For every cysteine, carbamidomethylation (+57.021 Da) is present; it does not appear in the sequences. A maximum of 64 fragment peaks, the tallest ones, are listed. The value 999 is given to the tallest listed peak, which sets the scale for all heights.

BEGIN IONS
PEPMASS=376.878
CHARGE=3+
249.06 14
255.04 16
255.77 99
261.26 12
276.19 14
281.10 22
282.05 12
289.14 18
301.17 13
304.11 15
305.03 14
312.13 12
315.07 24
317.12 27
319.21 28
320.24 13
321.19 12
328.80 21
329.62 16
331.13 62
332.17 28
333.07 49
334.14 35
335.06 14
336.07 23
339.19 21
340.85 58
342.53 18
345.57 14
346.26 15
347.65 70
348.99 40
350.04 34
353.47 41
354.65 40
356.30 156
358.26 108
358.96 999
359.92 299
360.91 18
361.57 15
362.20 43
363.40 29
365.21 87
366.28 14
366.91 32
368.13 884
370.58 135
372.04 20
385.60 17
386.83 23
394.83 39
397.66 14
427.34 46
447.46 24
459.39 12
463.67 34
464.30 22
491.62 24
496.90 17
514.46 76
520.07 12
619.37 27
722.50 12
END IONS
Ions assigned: no ion series assigned
Leading candidate: not identified
Observed mass: 1127.612 Da

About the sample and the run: The sample was sourced from Mus musculus. Experimental condition: strain: JAWS II; extract: TiO2 phosphopeptide enrichment. Acquired on LTQ Orbitrap Elite. Fragments were measured at unit resolution, so match them within 0.5 m/z.